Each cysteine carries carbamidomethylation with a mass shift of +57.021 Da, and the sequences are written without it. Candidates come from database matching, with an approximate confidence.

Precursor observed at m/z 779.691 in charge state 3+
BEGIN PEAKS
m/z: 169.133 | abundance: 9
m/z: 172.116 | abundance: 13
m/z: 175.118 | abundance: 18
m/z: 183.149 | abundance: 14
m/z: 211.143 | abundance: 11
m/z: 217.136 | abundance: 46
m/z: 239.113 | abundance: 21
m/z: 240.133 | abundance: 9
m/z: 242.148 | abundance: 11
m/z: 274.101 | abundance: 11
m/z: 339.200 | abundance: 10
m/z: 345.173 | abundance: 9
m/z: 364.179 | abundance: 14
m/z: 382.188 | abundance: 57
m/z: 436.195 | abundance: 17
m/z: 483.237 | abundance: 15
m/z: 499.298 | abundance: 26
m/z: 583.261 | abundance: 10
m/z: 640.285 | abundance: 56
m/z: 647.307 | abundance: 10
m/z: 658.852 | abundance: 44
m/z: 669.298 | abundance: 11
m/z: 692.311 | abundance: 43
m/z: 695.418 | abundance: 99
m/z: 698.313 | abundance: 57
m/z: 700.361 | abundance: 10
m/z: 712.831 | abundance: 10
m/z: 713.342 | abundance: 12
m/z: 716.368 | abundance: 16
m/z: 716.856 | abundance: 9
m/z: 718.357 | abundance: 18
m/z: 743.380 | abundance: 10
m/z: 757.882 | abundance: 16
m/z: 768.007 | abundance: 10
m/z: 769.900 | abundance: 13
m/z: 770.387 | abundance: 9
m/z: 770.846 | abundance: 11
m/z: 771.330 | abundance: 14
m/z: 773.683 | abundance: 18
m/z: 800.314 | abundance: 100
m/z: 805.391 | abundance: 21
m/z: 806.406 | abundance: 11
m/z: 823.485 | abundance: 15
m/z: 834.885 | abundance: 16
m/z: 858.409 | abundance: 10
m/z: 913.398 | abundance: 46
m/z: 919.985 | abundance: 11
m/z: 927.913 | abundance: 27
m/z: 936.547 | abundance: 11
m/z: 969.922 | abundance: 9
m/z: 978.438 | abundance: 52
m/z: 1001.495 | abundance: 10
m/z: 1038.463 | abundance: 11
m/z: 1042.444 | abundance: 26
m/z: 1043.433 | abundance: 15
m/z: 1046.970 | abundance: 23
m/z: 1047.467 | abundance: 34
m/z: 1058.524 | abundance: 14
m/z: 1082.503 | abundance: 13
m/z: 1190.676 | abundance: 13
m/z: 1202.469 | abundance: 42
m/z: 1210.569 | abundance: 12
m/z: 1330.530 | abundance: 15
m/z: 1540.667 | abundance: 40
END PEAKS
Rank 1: MIHTGEKPLQCEICGFTCR
Probability correct: 99%
Mods: only the fixed ones
Chemical formula: C97H157N29O30S4
Theoretical neutral mass: 2336.0534 Da
Matched intensity: 59%
Backbone bonds with an ion: 14 of 18
Protein: E3 ubiquitin-protein ligase ZFP91 (ZFP91, Q96JP5)
Location: 392-410
Species: Homo sapiens
Peak assignments: [(175.118, "y1"), (183.149, "internal PL-CO"), (211.143, "internal PL"), (217.136, "a2"), (239.113, "internal HT"), (242.148, "internal LQ"), (339.200, "internal PLQ"), (364.179, "b3-H2O"), (382.188, "b3"), (436.195, "y3"), (483.237, "b4"), (583.261, "y4"), (640.285, "y5"), (669.298, "b6"), (698.313, "y17 3+"), (712.831, "b12 2+"), (773.683, "prec-H2O 3+"), (800.314, "y6"), (834.885, "y13 2+"), (913.398, "y7"), (927.913, "y15 2+"), (969.922, "y16-NH3 2+"), (978.438, "y16 2+"), (1038.463, "y17-NH3 2+"), (1042.444, "y8"), (1046.970, "y17 2+"), (1047.467, "y17 2+ 13C"), (1202.469, "y9"), (1330.530, "y10"), (1540.667, "y12")]

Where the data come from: The sample was obtained from Homo sapiens. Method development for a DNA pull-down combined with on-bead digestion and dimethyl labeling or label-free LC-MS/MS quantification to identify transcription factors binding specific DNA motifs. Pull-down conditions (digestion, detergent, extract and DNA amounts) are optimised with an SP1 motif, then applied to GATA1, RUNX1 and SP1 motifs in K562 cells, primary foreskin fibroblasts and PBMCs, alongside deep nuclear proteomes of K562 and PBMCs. Experimental condition: strain: K562; treatment: none (nuclear proteome); extract: nuclear extract, FASP digest; method: label-free, SAX fractionation; fraction: SAX pH 11. Proteolytic enzyme: trypsin. Method used for fragmentation: HCD.